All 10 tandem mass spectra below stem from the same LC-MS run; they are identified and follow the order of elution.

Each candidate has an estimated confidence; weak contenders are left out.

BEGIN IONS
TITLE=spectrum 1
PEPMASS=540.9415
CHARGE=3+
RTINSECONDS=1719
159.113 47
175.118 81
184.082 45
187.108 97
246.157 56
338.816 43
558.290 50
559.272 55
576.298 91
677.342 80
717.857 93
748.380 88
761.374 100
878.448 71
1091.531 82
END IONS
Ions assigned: 576.298 -> y5 | 677.342 -> y6 +T | 748.380 -> y7 +A | 1091.531 -> y10 +DVE | 717.857 -> y14(2+) | 761.374 -> y15(2+) +S | 187.108 -> b2 +VS | 558.290 -> y5-H2O | 559.272 -> y5-NH3 | 159.113 -> a2
Potential peptides:
1. VSTGGKDVEATETQAK (fairly confident, 90%)
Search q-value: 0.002
Source protein: Transforming growth factor-beta receptor-associated protein 1 (Tgfbrap1, Q3UR70)

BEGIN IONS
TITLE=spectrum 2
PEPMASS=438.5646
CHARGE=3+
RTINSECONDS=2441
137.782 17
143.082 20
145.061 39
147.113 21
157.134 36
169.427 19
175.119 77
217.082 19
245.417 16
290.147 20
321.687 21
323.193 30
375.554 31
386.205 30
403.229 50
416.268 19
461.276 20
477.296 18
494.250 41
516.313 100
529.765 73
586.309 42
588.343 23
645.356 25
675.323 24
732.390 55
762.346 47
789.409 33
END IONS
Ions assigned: 175.119 -> y1 +R | 290.147 -> y2 +D | 321.687 -> y5(2+) +PRV | 386.205 -> y6(2+) +E | 494.250 -> y8(2+) +SE | 529.765 -> y9(2+) +A | 586.309 -> y10(2+) +L | 143.082 -> b2 +AA
Potential peptides:
1. AALASEEPRVDR (confident, 99%)
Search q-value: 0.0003
Source protein: Nesprin-3 (Syne3, Q4FZC9)

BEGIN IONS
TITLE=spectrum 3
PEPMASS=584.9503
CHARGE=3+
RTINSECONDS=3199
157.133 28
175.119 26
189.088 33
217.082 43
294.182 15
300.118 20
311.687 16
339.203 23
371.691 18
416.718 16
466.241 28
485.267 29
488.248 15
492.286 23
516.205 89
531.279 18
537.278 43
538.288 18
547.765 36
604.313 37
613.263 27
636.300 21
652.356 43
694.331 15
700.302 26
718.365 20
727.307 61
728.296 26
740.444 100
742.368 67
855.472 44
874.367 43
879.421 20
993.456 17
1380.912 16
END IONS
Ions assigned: 531.279 -> y5 | 742.368 -> y7 +PN | 371.691 -> y7(2+) | 879.421 -> y8 +H | 547.765 -> y10(2+) +SQ | 604.313 -> y11(2+) +I | 718.365 -> y13(2+) +DI | 217.082 -> b2 +DT | 300.118 -> b3-H2O | 993.456 -> b9-H2O | 189.088 -> a2 | 466.241 -> ISQH internal
Potential peptides:
1. DTTDIISQHPNPSAEK (fairly confident, 90%)
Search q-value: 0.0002
Source protein: TBC1 domain family member 2B (Tbc1d2b, Q3U0J8)

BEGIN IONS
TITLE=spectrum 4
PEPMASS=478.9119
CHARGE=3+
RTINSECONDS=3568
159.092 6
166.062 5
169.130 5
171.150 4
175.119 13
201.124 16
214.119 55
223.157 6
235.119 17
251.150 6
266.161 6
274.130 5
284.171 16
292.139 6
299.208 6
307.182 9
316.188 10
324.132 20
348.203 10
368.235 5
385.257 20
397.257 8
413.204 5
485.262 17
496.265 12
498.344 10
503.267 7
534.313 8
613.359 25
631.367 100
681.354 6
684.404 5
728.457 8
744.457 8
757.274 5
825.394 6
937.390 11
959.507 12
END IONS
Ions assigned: 175.119 -> y1 +R | 385.257 -> y3 +PI | 498.344 -> y4 +L | 684.404 -> y6 +AD | 937.390 -> b8
Potential peptides:
1. KDYQSEADLPIR (fairly confident, 90%)
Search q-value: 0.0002

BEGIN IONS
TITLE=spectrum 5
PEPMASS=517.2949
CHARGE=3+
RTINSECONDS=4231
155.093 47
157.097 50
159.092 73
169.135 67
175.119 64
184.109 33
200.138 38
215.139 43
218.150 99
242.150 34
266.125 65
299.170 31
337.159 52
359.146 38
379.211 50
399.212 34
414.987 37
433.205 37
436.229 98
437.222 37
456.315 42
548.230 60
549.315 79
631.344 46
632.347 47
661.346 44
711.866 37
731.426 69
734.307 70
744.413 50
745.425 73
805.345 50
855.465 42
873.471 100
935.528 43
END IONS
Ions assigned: 218.150 -> y2 +AK | 631.344 -> y6 | 744.413 -> y7 +I | 873.471 -> y8 +E | 266.125 -> b2 +HQ | 337.159 -> b3 +A | 436.229 -> b4 +V | 549.315 -> b5 +L | 200.138 -> y2-H2O | 855.465 -> y8-H2O | 242.150 -> AVA internal | 299.170 -> QAV internal
Potential peptides:
1. HQAVLKEIQDAVAK (confident, 99%)
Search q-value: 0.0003
Source protein: Antigen peptide transporter 2 (Tap2, P36371)

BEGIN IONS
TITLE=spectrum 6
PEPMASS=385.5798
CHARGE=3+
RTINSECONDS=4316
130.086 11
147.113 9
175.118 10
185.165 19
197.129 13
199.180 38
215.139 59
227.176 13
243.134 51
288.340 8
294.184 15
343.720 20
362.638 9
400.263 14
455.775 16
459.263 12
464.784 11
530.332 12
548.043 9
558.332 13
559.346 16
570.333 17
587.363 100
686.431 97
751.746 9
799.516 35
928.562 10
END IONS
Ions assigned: 147.113 -> y1 +K | 530.332 -> y4 +NIR | 587.363 -> y5 +G | 294.184 -> y5(2+) | 686.431 -> y6 +V | 343.720 -> y6(2+) | 799.516 -> y7 +I | 400.263 -> y7(2+) | 928.562 -> y8 +E | 464.784 -> y8(2+) | 227.176 -> b2 +IL | 130.086 -> y1-NH3 | 570.333 -> y5-NH3 | 455.775 -> y8-H2O(2+) | 199.180 -> a2 | 215.139 -> LE-CO internal | 243.134 -> LE internal
Potential peptides:
1. ILEIVGNIRK (confident, 99%)
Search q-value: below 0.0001
Source protein: Coiled-coil domain-containing protein 22 (Ccdc22, Q9JIG7)

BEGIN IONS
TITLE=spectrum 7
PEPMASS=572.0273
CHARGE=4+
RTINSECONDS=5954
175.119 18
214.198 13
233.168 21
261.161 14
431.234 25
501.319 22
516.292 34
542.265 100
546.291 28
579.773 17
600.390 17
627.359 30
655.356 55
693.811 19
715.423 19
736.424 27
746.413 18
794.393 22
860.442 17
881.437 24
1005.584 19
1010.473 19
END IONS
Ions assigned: 794.393 -> y7 | 881.437 -> y8 +S | 1010.473 -> y9 +E | 693.811 -> y12(2+) +NDF | 542.265 -> b5 | 655.356 -> b6 +L | 627.359 -> a6
Potential peptides:
1. RGEAQLLMNDFESAKGDFEK (fairly confident, 90%)
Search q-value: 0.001
Source protein: Peptidyl-prolyl cis-trans isomerase FKBP5 (Fkbp5, Q64378)

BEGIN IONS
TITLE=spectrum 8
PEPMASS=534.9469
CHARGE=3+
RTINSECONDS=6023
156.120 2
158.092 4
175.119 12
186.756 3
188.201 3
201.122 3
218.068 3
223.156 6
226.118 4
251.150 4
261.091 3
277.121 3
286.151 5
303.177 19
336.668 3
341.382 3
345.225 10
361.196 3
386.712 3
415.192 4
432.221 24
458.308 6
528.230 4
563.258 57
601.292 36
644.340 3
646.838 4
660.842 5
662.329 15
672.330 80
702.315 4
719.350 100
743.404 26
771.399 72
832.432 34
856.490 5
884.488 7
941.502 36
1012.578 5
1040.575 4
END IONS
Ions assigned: 175.119 -> y1 +R | 303.177 -> y3 +GA | 432.221 -> y4 +E | 563.258 -> y5 +M | 662.329 -> y6 +V | 719.350 -> y7 +G | 832.432 -> y8 +L | 601.292 -> b5 | 672.330 -> b6 +A | 336.668 -> b6(2+) | 771.399 -> b7 +V | 884.488 -> b8 +L | 941.502 -> b9 +G | 1040.575 -> b10 +V | 158.092 -> y1-NH3 | 286.151 -> y3-NH3 | 415.192 -> y4-NH3 | 702.315 -> y7-NH3 | 644.340 -> a6 | 743.404 -> a7 | 856.490 -> a8 | 1012.578 -> a10 | 261.091 -> ME internal
Potential peptides:
1. TRDLDAVLGVMEGAR (confident, 99%)
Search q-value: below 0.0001
Source protein: 5'-3' exonuclease PLD4 (Pld4, Q8BG07)

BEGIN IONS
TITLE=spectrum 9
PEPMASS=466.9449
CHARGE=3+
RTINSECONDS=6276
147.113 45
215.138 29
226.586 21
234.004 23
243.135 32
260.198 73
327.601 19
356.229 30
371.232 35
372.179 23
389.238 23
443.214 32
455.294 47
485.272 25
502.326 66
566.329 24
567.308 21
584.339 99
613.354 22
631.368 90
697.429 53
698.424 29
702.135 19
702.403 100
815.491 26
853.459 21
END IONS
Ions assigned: 147.113 -> y1 +K | 260.198 -> y2 +L | 389.238 -> y3 +E | 502.326 -> y4 +L | 631.368 -> y5 +E | 702.403 -> y6 +A | 815.491 -> y7 +L | 356.229 -> b3 +KNL | 455.294 -> b4 +V | 584.339 -> b5 +E | 697.429 -> b6 +L | 371.232 -> y3-H2O | 613.354 -> y5-H2O | 566.329 -> b5-H2O | 567.308 -> b5-NH3 | 215.138 -> EL-CO internal | 243.135 -> EL internal | 372.179 -> ELE internal | 443.214 -> ELAE internal
Potential peptides:
1. KNLVELAELELK (confident, 99%)
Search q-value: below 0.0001
Source protein: Sorting nexin-6 (Snx6, Q6P8X1)

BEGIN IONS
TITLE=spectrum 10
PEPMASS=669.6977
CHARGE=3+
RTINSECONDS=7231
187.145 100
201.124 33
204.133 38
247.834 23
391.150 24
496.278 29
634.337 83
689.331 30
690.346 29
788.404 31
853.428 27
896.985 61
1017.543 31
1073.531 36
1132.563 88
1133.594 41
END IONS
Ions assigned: 204.133 -> y2 +GK | 634.337 -> y6 | 896.985 -> y16(2+) | 690.346 -> b6 | 1017.543 -> b9 +LVD | 1132.563 -> b10 +D | 201.124 -> y4-NH3(2+) | 187.145 -> a2
Potential peptides:
1. TLFGRDLVDDLKSELTGK (fairly confident, 90%)
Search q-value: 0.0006
Source protein: Annexin A5 (Anxa5, P48036)

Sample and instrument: Source species: Mus musculus. The peptides come from proteins digested with trypsin. Fragmentation was carried out by HCD, with Orbitrap Exploris 480 as the instrument.